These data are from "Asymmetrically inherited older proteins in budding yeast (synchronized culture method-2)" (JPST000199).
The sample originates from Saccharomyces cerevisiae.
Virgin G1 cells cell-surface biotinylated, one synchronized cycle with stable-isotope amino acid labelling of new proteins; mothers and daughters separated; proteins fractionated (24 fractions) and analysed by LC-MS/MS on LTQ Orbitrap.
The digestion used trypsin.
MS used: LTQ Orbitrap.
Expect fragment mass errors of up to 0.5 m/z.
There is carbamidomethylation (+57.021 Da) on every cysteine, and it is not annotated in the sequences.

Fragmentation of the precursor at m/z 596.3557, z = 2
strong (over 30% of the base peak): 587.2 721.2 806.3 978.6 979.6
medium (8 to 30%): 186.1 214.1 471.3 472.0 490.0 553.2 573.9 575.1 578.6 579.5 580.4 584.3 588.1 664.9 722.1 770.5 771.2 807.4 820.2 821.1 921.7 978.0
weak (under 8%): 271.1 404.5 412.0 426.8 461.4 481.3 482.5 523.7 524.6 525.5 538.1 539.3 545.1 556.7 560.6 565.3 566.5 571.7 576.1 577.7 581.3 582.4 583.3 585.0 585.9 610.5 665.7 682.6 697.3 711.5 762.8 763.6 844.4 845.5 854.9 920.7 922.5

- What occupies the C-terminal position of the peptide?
  Lysine (K).

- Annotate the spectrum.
  610.5 y6
711.5 y7 +T
921.7 y9 +PI
461.4 y9++
978.6 y10 +G
490.0 y10++
214.1 b2 +NV
271.1 b3 +G
481.3 b5 +PI
565.3 b6-NH3
186.1 a2
587.2 prec-H2O++
922.5 y9 isotope
979.6 y10 isotope

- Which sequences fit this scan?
  NVGPITSLTVGK[+6.0201] - confident, 99%

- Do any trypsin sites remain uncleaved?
  No site was missed.

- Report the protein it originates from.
  Protein CFT1 (CFT1, Q06632), residues 507 to 518.

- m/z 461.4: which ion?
  m/z 461.4, ion y9++, the last 9 residues (PITSLTVGK), charge 2+.

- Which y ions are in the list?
  y6, y7, y9 and y10.